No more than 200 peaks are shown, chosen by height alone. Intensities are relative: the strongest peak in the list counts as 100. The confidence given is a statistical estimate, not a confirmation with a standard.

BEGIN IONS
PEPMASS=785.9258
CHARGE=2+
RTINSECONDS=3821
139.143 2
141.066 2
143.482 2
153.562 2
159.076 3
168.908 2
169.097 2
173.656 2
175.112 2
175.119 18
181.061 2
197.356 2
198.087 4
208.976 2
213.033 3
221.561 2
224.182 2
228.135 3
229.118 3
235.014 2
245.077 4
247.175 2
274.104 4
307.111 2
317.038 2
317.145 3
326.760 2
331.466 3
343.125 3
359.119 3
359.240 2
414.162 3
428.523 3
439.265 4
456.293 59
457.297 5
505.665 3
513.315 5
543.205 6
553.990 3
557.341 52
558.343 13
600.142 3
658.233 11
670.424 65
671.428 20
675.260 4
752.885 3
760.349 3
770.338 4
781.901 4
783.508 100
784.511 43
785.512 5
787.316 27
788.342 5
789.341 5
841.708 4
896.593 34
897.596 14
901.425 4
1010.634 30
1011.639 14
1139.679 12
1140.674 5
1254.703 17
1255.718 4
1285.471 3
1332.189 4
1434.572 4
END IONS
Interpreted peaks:
m/z 783.508: y7
m/z 670.424: y6
m/z 456.293: y4
m/z 557.341: y5
m/z 784.511: y7 iso1
m/z 896.593: y8
m/z 1010.634: y9
m/z 671.428: y6 iso1
m/z 175.119: y1
m/z 1254.703: y11
m/z 1011.639: y9 iso1
m/z 897.596: y8 iso1
m/z 558.343: y5 iso1
m/z 1139.679: y10
m/z 658.233: b7-NH3
m/z 543.205: b6-H2O
m/z 457.297: y4 iso1
m/z 788.342: b8
m/z 785.512: y7 iso2
m/z 789.341: b8 iso1
m/z 1140.674: y10 iso1
m/z 901.425: b9
m/z 198.087: b3-H2O
m/z 675.260: b7
m/z 439.265: y4-NH3
m/z 245.077: int(DE)
m/z 770.338: b8-H2O
m/z 274.104: int(GTD)
m/z 317.145: b4
m/z 760.349: a8
m/z 159.076: b2
m/z 359.119: int(DEN)
m/z 414.162: b5-H2O
m/z 228.135: int(NI)
m/z 141.066: b2-H2O
m/z 359.240: y3
m/z 169.097: int(PA)
Interpretation: ASGTDENIILTPAIR (0.99)
Mods: none | Formula: C67H115N19O24 | Calculated mass: 1569.8362 Da | Cleavages seen: 11 of 14 | Protein: Large ribosomal subunit assembly factor BipA (bipA, A0A2K8UGC1) | Position in protein: 548-562 | Precursor neutral mass: 1569.837 Da

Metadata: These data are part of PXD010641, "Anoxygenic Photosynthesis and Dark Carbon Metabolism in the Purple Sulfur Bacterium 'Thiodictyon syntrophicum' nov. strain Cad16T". The analysed material came from Candidatus Thiodictyon syntrophicum str. Cad16. The protein sample was treated with trypsin for digestion. The fragmentation method was HCD, and the measurements were made on Q Exactive.